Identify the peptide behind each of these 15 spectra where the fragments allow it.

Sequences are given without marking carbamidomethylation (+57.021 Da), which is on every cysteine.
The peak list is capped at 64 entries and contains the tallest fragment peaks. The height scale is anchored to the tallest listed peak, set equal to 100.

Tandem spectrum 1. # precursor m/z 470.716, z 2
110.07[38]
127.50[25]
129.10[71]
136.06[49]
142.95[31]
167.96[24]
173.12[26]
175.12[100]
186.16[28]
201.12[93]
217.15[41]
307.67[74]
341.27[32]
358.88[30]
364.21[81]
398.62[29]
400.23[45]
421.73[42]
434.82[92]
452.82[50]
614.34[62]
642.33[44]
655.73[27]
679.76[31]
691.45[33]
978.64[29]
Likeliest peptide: DINKQS[Phospho]R
Match confidence: near certain, 99%
Bond coverage: 1 of 6
Explained peaks: [(175.12, "y1"), (201.12, "a2"), (307.67, "y5-H3PO4 2+"), (364.21, "y6-H3PO4 2+"), (421.73, "precursor-H3PO4 2+"), (614.34, "y5-H3PO4")]

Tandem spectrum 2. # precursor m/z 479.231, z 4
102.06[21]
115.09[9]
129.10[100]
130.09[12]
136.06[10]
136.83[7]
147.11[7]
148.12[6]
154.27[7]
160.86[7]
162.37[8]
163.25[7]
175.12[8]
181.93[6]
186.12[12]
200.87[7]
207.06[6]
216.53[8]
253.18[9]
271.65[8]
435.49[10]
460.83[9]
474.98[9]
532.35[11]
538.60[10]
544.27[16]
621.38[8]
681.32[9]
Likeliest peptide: no confident match

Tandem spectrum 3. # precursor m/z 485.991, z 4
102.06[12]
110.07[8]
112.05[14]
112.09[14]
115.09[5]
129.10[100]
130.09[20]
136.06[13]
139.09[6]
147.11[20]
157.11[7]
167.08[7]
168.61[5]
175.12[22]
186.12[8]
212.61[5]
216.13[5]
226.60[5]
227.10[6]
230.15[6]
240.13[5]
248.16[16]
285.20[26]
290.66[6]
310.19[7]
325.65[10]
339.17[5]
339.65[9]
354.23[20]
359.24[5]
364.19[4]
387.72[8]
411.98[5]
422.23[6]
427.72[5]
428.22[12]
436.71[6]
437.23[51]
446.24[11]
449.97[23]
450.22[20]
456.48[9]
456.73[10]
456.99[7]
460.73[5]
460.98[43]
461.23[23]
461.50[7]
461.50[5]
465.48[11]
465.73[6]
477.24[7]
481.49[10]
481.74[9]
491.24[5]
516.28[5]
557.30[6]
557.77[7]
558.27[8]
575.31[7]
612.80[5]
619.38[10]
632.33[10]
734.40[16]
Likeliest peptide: unknown

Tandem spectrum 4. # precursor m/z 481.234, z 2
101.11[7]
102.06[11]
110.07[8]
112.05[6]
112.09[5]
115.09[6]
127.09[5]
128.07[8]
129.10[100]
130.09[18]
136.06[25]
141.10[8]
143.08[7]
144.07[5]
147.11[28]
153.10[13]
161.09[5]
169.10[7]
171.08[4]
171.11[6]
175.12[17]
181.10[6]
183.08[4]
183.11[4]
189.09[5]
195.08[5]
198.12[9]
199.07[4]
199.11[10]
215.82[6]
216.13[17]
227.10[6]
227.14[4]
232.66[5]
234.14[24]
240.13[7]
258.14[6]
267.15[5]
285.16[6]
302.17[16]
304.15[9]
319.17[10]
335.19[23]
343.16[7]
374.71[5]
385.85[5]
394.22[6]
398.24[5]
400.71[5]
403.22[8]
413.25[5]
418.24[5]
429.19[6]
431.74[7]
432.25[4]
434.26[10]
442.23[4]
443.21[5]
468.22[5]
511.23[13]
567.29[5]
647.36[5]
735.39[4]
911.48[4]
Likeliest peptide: RRAY[Phospho]TSK
Match confidence: likely, 80%
Other possibilities: RRAYT[Phospho]SK [long shot, 15%]
Explained peaks (best match): [(101.11, "K immonium"), (112.09, "R-NH3 immonium"), (129.10, "y1-H2O"), (130.09, "y1-NH3"), (147.11, "y1"), (216.13, "y2-H2O"), (234.14, "y2"), (335.19, "y3"), (432.25, "precursor-H3PO4 2+")]

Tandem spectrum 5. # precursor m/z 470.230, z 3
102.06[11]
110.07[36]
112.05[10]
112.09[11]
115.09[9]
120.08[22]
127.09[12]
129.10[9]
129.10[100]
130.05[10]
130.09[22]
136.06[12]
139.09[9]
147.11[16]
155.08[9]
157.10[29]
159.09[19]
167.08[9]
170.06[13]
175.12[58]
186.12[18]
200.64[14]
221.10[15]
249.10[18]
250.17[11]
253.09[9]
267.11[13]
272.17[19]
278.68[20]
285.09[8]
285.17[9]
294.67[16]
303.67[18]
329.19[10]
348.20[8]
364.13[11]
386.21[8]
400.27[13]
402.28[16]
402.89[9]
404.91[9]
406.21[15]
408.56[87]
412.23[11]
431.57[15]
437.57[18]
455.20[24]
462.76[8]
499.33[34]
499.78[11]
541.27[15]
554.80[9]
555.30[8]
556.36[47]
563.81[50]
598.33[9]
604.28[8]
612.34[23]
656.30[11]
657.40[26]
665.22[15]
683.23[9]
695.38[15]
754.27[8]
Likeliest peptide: SPQRFPES[Phospho]PKR
Match confidence: near certain, 99%
Bond coverage: 2 of 10
Source protein: Ankyrin repeat domain-containing protein 11 (ANKRD11, Q6UB99)
Location: 1983-1993
Explained peaks: [(102.06, "E immonium"), (112.09, "R-NH3 immonium"), (120.08, "F immonium"), (157.10, "a2"), (167.08, "b2-H2O"), (175.12, "y1"), (200.64, "y3 2+"), (348.20, "b6-H2O 2+"), (400.27, "y3"), (437.57, "precursor-H3PO4 3+"), (499.78, "y8-H3PO4 2+"), (563.81, "y9-H3PO4 2+"), (598.33, "b5-H2O"), (604.28, "y9-NH3 2+"), (612.34, "y10-H3PO4 2+"), (695.38, "b6-H2O")]

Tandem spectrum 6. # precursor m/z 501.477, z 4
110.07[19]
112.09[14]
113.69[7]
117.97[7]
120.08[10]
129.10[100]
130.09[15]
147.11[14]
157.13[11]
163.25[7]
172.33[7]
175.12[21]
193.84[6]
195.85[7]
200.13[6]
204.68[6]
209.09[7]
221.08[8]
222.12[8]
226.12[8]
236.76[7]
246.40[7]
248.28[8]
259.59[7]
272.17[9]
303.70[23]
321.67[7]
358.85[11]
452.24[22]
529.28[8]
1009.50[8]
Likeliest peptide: not identified

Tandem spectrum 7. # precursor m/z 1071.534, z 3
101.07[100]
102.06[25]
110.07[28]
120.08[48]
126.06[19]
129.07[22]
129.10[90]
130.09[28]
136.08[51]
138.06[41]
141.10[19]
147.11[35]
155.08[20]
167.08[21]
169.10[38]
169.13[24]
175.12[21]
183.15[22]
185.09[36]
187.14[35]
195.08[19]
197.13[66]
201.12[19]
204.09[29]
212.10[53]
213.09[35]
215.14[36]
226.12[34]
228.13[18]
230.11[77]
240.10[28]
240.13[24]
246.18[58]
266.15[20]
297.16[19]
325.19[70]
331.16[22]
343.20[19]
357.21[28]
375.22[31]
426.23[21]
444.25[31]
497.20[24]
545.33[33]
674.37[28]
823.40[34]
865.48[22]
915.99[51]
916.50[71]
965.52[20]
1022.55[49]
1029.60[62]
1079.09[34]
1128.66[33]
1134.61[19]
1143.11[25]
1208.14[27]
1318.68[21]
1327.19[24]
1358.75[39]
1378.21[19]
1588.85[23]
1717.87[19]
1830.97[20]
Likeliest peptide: LTQTSS[Phospho]TEQLNVLETETEVLNKEAVEVK
Match confidence: toss-up, 50%
Other possibilities: LTQTSST[Phospho]EQLNVLETETEVLNKEAVEVK [long shot, 30%]; LTQTS[Phospho]STEQLNVLETETEVLNKEAVEVK [long shot, 15%]
Source protein: WD repeat-containing protein 44 (WDR44, Q5JSH3)
Location: 157-184
Explained peaks (best match): [(101.07, "Q immonium"), (102.06, "E immonium"), (129.10, "y1-H2O"), (130.09, "y1-NH3"), (147.11, "y1"), (187.14, "a2"), (197.13, "b2-H2O"), (212.10, "int. TQ-H2O"), (215.14, "b2"), (228.13, "int. LN"), (230.11, "int. TQ"), (246.18, "y2"), (325.19, "b3-H2O"), (331.16, "int. TQT"), (343.20, "b3"), (357.21, "y3-H2O"), (375.22, "y3"), (426.23, "b4-H2O"), (444.25, "b4"), (545.33, "y5"), (674.37, "y6"), (915.99, "y16 2+"), (916.50, "y8"), (965.52, "y17 2+"), (1022.55, "y18 2+"), (1029.60, "y9"), (1079.09, "y19 2+"), (1128.66, "y10"), (1134.61, "y20-NH3 2+"), (1143.11, "y20 2+"), (1358.75, "y12"), (1588.85, "y14"), (1717.87, "y15"), (1830.97, "y16")]

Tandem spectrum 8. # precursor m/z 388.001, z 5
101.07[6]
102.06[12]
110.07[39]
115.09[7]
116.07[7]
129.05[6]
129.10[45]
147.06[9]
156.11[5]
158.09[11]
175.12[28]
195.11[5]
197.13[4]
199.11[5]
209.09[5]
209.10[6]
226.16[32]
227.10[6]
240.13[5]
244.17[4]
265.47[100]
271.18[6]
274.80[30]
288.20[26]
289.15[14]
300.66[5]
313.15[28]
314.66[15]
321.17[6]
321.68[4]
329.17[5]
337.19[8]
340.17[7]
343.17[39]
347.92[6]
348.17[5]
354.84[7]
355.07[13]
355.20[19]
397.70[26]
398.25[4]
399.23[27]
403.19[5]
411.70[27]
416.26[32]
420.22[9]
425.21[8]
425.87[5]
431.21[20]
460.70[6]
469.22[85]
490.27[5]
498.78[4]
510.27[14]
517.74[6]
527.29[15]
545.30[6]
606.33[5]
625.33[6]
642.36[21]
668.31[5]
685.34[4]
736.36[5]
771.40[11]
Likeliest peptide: no reliable match

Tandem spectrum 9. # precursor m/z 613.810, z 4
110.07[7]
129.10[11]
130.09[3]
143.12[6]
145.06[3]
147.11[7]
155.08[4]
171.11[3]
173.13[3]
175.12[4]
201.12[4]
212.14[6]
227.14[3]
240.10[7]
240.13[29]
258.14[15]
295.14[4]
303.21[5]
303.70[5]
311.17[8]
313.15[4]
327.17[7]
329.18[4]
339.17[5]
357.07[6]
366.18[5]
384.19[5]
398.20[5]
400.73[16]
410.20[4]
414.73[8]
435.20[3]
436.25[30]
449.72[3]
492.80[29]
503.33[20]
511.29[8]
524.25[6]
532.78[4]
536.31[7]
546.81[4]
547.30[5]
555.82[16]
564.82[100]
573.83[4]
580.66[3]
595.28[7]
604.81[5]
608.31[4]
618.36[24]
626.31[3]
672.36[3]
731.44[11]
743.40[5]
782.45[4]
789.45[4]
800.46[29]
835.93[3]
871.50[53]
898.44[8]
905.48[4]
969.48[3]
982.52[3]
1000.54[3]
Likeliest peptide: not identified

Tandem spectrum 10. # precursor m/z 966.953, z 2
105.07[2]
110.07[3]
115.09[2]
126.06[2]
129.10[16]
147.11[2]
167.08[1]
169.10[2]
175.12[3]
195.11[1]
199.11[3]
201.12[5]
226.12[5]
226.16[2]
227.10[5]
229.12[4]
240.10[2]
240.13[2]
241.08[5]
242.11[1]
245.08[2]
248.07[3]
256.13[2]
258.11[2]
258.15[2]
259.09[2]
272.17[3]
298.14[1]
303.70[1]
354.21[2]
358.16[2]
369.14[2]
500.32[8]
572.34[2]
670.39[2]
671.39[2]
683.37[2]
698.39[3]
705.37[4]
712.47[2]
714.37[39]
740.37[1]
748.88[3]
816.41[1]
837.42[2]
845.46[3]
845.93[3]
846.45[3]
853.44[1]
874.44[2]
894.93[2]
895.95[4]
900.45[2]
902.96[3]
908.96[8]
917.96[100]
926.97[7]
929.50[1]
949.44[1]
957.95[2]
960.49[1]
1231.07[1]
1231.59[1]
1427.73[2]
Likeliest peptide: no reliable match

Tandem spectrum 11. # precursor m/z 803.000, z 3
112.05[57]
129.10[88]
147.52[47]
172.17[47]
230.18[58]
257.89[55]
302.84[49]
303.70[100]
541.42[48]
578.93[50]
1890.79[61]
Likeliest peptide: unassigned

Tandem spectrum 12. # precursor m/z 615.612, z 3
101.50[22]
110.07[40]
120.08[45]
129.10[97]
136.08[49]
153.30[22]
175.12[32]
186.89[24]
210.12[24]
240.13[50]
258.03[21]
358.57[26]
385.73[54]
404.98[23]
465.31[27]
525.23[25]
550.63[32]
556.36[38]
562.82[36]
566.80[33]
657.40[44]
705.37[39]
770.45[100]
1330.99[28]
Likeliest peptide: unknown

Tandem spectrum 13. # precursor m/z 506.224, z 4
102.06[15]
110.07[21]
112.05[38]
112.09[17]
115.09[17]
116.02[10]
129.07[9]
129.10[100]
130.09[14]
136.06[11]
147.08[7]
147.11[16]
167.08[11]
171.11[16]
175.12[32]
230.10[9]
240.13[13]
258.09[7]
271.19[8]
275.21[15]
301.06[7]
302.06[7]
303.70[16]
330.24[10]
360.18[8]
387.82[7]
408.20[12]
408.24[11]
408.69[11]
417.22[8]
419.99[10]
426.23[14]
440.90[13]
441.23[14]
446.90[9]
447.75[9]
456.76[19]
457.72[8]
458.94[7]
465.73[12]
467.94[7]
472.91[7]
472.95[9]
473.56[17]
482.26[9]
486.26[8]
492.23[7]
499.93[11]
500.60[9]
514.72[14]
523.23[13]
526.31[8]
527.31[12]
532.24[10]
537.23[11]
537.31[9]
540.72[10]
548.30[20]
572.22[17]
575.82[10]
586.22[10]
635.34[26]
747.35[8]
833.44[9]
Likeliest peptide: no confident match

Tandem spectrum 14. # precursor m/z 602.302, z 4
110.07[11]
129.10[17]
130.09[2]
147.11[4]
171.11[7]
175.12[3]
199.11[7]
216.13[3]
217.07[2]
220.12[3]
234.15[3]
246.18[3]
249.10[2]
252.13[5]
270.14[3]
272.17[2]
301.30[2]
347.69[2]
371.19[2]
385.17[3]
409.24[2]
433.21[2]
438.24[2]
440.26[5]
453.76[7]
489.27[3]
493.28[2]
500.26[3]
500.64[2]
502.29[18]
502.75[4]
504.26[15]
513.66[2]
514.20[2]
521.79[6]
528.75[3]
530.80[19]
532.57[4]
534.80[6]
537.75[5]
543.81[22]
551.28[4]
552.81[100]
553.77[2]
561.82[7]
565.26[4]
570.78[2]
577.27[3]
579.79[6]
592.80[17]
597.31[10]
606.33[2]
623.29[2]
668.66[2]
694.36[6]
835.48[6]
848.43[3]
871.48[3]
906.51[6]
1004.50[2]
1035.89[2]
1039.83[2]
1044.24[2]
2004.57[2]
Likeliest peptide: unknown

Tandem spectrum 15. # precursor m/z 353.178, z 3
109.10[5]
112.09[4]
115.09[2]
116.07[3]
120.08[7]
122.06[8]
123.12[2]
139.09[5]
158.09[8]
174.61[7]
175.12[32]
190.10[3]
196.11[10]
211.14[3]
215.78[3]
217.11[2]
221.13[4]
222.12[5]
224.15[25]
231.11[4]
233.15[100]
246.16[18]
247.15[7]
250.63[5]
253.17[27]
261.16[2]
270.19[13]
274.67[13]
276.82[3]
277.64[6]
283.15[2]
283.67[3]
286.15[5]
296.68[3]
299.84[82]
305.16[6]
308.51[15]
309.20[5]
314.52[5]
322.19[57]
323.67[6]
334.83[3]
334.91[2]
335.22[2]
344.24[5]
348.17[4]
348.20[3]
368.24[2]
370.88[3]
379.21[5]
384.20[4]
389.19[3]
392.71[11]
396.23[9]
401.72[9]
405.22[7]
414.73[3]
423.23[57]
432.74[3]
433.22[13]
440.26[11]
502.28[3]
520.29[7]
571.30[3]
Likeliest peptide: IRTS[Phospho]PTFR
Match confidence: likely, 75%
Other possibilities: IRT[Phospho]SPTFR [long shot, 20%]
Source protein: Large ribosomal subunit protein uL23 (RPL23A, P62750)
Location: 40-47
Explained peaks (best match): [(112.09, "R-NH3 immonium"), (120.08, "F immonium"), (158.09, "y1-NH3"), (175.12, "y1"), (253.17, "b2-NH3"), (270.19, "b2"), (305.16, "y2-NH3"), (322.19, "y2"), (405.22, "y3-H2O"), (423.23, "y3"), (440.26, "b4-H3PO4"), (502.28, "y4-H2O"), (520.29, "y4")]

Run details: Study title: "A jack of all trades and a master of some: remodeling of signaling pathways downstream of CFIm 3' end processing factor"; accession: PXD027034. The sample analysed here came from Homo sapiens. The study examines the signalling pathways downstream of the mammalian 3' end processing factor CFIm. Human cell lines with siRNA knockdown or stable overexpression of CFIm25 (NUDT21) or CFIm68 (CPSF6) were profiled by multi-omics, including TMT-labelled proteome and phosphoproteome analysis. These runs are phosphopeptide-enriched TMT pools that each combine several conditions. Source instrument: Q Exactive HF.